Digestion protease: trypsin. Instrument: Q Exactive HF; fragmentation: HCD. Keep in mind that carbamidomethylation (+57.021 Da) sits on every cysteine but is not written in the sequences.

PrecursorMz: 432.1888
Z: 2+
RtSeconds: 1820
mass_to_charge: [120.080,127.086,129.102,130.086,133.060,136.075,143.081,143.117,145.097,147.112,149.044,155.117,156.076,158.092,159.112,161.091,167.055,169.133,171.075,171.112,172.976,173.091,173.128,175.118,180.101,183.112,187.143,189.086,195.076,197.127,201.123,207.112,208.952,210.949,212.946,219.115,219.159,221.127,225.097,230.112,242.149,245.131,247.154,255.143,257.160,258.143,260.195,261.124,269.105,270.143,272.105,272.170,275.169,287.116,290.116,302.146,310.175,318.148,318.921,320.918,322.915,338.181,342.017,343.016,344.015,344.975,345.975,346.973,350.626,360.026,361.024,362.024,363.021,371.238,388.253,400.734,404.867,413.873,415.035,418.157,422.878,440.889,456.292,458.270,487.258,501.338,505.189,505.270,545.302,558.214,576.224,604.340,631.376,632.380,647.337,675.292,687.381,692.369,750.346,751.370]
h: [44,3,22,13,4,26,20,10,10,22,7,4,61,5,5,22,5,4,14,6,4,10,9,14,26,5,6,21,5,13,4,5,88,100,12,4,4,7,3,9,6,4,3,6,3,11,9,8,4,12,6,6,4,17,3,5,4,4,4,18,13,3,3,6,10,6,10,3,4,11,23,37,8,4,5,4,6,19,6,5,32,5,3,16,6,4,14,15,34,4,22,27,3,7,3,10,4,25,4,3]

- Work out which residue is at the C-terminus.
  Histidine [H].

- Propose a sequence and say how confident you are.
  STVASMMH - near certain, 99%

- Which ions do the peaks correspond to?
  156.076 y(1) | 161.091 a(2) | 576.224 y(5) | 189.086 b(2) | 287.116 y(2) | 171.075 b(2)-H2O | 505.189 y(4) | 270.143 b(3)-H2O | 675.292 y(6) | 418.157 y(3) | 558.214 y(5)-H2O | 269.105 y(2)-H2O

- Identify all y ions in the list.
  y1, y2, y3, y4, y5 and y6.